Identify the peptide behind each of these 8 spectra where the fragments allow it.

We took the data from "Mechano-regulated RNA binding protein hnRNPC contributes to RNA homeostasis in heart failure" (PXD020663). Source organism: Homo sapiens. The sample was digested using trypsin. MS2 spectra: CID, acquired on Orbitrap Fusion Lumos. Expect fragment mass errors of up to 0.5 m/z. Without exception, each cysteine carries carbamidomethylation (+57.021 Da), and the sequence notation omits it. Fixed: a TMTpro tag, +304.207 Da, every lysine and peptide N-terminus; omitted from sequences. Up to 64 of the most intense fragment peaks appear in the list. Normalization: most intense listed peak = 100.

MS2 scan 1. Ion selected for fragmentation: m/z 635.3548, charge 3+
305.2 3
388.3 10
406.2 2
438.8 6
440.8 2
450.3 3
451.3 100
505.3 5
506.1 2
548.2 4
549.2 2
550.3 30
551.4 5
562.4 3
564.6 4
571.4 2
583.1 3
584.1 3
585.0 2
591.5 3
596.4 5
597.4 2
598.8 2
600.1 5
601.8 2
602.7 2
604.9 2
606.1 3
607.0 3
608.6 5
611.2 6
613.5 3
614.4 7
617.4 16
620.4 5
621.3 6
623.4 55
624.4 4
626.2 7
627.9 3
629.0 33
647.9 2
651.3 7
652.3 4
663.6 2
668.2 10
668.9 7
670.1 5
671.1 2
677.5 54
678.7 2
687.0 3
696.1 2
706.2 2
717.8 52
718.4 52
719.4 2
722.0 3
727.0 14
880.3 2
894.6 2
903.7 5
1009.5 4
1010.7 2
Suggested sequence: FMSPLEDQTVK as its M+1 isotope
How sure: 0.99
Close rivals: n/a
Modifications: only the fixed ones | Source protein: Titin (TTN, Q8WZ42) | Residues: 12503-12513 | Taxon: Homo sapiens
Peak labels:
* 451.3 = y1
* 550.3 = y2
* 651.3 = y3
* 617.4 = y8++
* 670.1 = b3
* 880.3 = b5
* 1009.5 = b6
* 677.5 = b9++
* 727.0 = b10++
* 668.2 = b9-H2O++
* 629.0 = precursor-H2O+++
* 551.4 = y2 isotope
* 671.1 = b3 isotope

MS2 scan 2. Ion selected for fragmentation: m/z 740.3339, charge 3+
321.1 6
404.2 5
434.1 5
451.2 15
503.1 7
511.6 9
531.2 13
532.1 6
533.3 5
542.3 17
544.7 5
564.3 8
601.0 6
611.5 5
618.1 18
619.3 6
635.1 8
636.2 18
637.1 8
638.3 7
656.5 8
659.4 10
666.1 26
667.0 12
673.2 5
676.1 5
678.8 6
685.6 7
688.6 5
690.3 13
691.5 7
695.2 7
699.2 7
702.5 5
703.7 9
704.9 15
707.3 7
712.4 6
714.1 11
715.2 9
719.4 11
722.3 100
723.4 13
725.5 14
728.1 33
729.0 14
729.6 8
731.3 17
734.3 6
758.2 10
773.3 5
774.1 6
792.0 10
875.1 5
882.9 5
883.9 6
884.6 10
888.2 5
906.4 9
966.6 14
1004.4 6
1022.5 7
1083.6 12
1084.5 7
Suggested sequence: CVACECDLGGSSSGAEVR as its M+1 isotope
How sure: 0.90
Close rivals: n/a
Modifications: only the fixed ones | Source protein: LIM domain only protein 7 (LMO7, Q8WWI1) | Residues: 1643-1660 | Taxon: Homo sapiens
Peak labels:
* 531.2 = y5
* 618.1 = y6
* 906.4 = y10
* 712.4 = y14++
* 564.3 = b2
* 635.1 = b3
* 714.1 = b10++
* 1022.5 = b17++
* 532.1 = y5 isotope
* 619.3 = y6 isotope

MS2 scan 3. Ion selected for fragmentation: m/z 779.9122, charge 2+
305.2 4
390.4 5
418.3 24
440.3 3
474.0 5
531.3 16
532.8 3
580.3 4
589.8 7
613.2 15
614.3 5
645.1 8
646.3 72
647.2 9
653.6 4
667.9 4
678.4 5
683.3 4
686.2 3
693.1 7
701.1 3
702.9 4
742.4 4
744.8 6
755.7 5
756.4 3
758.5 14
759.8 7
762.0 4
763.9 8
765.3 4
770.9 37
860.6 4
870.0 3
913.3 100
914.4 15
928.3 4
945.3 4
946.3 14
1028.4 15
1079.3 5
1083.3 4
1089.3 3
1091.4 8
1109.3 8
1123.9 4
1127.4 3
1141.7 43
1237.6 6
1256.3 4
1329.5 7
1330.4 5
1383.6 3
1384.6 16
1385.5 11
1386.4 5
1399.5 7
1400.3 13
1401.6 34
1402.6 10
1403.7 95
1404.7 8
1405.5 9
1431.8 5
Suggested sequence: LIN[Deamidated]GNEYQFR
How sure: 0.98
Close rivals: n/a
Modifications: deamidation on N3 | Source protein: Titin (TTN, Q8WZ42) | Residues: 29043-29052 | Taxon: Homo sapiens
Peak labels:
* 613.2 = y4
* 742.4 = y5
* 913.3 = y7
* 1028.4 = y8
* 418.3 = b1
* 531.3 = b2
* 646.3 = b3
* 946.3 = b6
* 1237.6 = b8
* 1384.6 = b9
* 686.2 = b4-NH3
* 1091.4 = b7-H2O
* 390.4 = a1
* 770.9 = precursor-H2O++
* 614.3 = y4 isotope
* 647.2 = b3 isotope
* 914.4 = y7 isotope
* 1385.5 = b9 isotope

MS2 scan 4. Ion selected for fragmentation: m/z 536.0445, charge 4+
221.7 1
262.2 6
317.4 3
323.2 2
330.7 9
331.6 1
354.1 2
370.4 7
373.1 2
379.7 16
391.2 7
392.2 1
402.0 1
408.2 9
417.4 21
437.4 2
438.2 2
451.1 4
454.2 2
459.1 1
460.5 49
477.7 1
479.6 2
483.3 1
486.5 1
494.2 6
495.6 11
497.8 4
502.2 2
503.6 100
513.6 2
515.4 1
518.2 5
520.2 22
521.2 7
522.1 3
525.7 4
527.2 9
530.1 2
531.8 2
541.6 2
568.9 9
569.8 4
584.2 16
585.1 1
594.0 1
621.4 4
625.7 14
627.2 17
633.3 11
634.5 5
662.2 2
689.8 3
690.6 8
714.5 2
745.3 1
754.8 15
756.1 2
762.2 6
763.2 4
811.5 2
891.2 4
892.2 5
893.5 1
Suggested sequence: HKDFLEELEESR as its M+1 isotope
How sure: 0.99
Close rivals: n/a
Modifications: only the fixed ones | Source protein: Spectrin beta chain, erythrocytic (SPTB, P11277) | Residues: 785-796 | Taxon: Homo sapiens
Peak labels:
* 262.2 = y2
* 391.2 = y3
* 520.2 = y4
* 633.3 = y5
* 762.2 = y6
* 495.6 = b3++
* 568.9 = b4++
* 460.5 = b6+++
* 754.8 = b7++
* 503.6 = b7+++
* 584.2 = b9+++
* 627.2 = b10+++
* 392.2 = y3 isotope
* 521.2 = y4 isotope
* 763.2 = y6 isotope

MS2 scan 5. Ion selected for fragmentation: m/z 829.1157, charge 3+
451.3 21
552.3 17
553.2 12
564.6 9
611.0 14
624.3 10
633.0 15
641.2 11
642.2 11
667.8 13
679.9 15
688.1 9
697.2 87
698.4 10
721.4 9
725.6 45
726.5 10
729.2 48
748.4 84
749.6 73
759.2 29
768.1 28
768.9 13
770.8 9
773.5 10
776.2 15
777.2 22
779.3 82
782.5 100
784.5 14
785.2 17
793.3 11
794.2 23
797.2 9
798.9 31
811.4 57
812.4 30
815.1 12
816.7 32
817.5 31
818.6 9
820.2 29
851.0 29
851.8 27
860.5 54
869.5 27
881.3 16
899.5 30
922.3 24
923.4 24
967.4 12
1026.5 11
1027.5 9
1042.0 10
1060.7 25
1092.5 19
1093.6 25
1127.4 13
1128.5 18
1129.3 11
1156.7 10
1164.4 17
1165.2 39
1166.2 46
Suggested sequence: VYACEVTHQ[Deamidated]GLSSPVTK
How sure: 0.75
Close rivals: VYACEVTHQGLSSPVTK as its M+1 isotope (0.05)
A deamidated peptide is hard to tell from a heavier isotope of the unmodified one.
Peak labels for the leading candidate:
* 451.3 = y1
* 552.3 = y2
* 748.4 = y4
* 1092.5 = y8
* 679.9 = y10++
* 1026.5 = b6
* 1127.4 = b7
* 633.0 = b8++
* 697.2 = b9++
* 782.5 = b11++
* 869.5 = b13++
* 860.5 = b13-H2O++
* 1027.5 = b6 isotope

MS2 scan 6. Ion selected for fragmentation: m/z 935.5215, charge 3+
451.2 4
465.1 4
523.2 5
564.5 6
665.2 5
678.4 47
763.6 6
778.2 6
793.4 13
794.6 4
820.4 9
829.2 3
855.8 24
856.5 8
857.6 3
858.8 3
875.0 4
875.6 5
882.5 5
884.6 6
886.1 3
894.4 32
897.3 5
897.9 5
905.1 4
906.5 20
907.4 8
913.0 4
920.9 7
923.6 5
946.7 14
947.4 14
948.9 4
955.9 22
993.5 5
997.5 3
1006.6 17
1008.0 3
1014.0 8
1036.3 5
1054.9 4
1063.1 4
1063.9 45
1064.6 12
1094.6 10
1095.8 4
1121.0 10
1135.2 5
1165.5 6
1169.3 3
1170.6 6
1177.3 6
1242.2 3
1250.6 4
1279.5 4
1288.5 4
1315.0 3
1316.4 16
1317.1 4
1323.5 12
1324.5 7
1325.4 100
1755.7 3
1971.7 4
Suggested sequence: CAELEEELKTVTN[Deamidated]NLK
How sure: 0.98
Close rivals: n/a
Modifications: deamidation on N13 | Source protein: Tropomyosin alpha-1 chain (TPM1, P09493) | Residues: 190-205 | Taxon: Homo sapiens
Peak labels:
* 451.2 = y1
* 678.4 = y3
* 793.4 = y4
* 894.4 = y5
* 993.5 = y6
* 1094.6 = y7
* 820.4 = y9++
* 1014.0 = y12++
* 1135.2 = y14++
* 1170.6 = y15++
* 465.1 = b1
* 665.2 = b3
* 778.2 = b4
* 1036.3 = b6
* 1165.5 = b7
* 855.8 = b9++
* 906.5 = b10++
* 955.9 = b11++
* 1006.6 = b12++
* 1063.9 = b13++
* 1121.0 = b14++
* 997.5 = b12-H2O++
* 947.4 = b11-H2O++ or b11-NH3++
* 794.6 = y4 isotope
* 1095.8 = y7 isotope

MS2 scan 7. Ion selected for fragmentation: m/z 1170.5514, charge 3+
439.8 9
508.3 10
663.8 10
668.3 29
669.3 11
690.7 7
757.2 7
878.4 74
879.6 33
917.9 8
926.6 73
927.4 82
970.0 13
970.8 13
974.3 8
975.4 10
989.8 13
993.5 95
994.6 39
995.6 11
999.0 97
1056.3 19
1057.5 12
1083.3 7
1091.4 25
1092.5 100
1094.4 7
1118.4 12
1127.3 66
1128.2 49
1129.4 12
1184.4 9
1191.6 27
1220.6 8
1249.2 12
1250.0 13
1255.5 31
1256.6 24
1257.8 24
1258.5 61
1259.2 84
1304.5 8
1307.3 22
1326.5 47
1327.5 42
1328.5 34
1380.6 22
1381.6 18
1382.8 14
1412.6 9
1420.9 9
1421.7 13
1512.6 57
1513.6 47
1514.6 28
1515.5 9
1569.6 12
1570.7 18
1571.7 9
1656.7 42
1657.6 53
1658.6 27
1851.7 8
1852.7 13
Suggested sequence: SQCCSSLGAAWGSPCTLCQVDPICGK as its M+2 isotope
How sure: 0.70
Close rivals: SQ[Deamidated]CCSSLGAAWGSPCTLCQVDPICGK as its M+1 isotope (0.25)
A deamidated peptide is hard to tell from a heavier isotope of the unmodified one.
Source protein: Fibrillin-1 (FBN1, P35555) | Residues: 873-898 | Taxon: Homo sapiens
Peak labels for the leading candidate:
* 508.3 = y2
* 668.3 = y3
* 878.4 = y5
* 439.8 = y5++
* 993.5 = y6
* 1092.5 = y7
* 1220.6 = y8
* 1380.6 = y9
* 690.7 = y9++
* 1851.7 = y13
* 926.6 = y13++
* 970.0 = y14++
* 1091.4 = y16++
* 1191.6 = y19++
* 927.4 = b5
* 1184.4 = b8
* 1255.5 = b9
* 1326.5 = b10
* 663.8 = b10++
* 1512.6 = b11
* 1569.6 = b12
* 1656.7 = b13
* 1258.5 = b20++
* 1420.9 = b23++
* 975.4 = y6-H2O
* 1249.2 = b20-H2O++
* 1127.3 = y17++ or b7
* 669.3 = y3 isotope
* 879.6 = y5 isotope
* 994.6 = y6 isotope
* 1256.6 = b9 isotope
* 1327.5 = b10 isotope
* 1381.6 = y9 isotope
* 1513.6 = b11 isotope
* 1657.6 = b13 isotope

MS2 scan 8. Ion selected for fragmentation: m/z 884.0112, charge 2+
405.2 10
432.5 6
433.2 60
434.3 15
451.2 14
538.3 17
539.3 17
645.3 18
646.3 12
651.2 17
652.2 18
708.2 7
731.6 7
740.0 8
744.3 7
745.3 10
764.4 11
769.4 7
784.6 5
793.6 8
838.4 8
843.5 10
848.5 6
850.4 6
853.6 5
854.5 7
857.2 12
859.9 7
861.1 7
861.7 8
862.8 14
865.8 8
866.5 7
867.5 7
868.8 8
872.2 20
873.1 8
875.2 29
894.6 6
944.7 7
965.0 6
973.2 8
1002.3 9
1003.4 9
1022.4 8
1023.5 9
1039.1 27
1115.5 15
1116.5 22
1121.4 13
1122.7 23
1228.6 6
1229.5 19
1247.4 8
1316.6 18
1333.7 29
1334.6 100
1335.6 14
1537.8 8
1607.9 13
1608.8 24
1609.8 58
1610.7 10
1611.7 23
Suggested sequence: QPDVEEILSK as its M+1 isotope
How sure: 0.98
Close rivals: n/a
Modifications: only the fixed ones | Source protein: Dystrophin (DMD, P11532) | Residues: 2376-2385 | Taxon: Homo sapiens
Peak labels:
* 451.2 = y1
* 538.3 = y2
* 764.4 = y4
* 1022.4 = y6
* 1333.7 = y9
* 433.2 = b1
* 645.3 = b3
* 744.3 = b4
* 1002.3 = b6
* 1115.5 = b7
* 1228.6 = b8
* 1316.6 = y9-NH3
* 405.2 = a1
* 434.3 = b1 isotope